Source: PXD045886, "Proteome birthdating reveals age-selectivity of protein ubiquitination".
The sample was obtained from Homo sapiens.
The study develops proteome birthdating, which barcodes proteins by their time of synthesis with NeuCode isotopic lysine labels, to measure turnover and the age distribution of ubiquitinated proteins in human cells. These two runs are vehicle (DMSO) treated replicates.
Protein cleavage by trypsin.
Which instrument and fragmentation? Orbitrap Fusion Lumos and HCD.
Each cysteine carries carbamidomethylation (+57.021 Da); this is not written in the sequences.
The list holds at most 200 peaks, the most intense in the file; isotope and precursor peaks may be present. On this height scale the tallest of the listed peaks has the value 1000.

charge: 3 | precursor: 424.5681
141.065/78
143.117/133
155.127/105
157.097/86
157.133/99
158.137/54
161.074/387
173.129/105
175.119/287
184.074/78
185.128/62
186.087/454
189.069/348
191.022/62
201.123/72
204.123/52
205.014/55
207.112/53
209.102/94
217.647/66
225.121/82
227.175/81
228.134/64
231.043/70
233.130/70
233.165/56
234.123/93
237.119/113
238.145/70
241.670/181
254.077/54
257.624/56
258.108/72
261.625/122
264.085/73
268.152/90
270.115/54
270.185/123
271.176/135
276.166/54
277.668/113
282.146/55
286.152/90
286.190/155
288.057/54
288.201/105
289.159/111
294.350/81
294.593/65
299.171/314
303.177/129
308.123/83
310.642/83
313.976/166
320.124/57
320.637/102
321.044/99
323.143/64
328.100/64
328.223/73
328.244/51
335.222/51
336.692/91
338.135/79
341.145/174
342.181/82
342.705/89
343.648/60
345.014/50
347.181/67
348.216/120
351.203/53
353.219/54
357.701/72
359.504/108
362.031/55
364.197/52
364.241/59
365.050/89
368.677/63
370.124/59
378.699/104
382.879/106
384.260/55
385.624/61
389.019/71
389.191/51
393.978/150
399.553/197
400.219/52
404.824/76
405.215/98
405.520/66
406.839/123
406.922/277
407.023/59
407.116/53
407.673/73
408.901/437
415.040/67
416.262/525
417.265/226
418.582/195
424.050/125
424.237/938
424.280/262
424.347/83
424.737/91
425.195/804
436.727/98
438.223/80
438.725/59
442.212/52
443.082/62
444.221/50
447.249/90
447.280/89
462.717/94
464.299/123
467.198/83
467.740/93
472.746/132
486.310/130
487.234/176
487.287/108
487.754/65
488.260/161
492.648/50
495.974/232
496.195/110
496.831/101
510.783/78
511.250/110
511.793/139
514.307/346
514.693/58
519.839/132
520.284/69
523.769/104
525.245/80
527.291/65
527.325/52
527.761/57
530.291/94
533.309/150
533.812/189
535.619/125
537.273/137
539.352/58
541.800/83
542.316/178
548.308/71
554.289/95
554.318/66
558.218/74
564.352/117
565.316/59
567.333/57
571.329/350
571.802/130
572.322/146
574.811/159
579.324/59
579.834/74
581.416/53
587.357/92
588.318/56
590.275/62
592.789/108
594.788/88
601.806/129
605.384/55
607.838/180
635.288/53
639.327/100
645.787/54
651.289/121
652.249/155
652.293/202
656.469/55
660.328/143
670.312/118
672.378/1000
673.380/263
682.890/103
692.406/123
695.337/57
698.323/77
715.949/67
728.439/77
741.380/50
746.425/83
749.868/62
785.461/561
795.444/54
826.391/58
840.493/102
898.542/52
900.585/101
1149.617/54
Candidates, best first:
1. GMANLLTGPK(gg)R, very strong
Modified residues: a diglycine remnant of ubiquitin on K10
Chemical formula: C53H94N18O16S
Theoretical neutral mass: 1270.6816 Da
Precursor error: +0.7 ppm
Share of listed intensity explained: 20%
Bonds covered: 8 of 10
Residues whose order the peaks leave open: A3-N4, P9-K10
Annotation: y5 (672.378) | y6 (785.461) | a2 (161.074) | y4 (571.329) | b2 (189.069) | y3 (514.307) | internal ANL (299.171) | y1 (175.119) | y5 13C (673.380) | y9-H2O^2 13C (533.812) | y10^2 (607.838) | y9^2 (542.316) | b5 (487.234) | y9-H2O^2 (533.309) | y5^2 (336.692) | internal LLT (328.223) | y7 (898.542)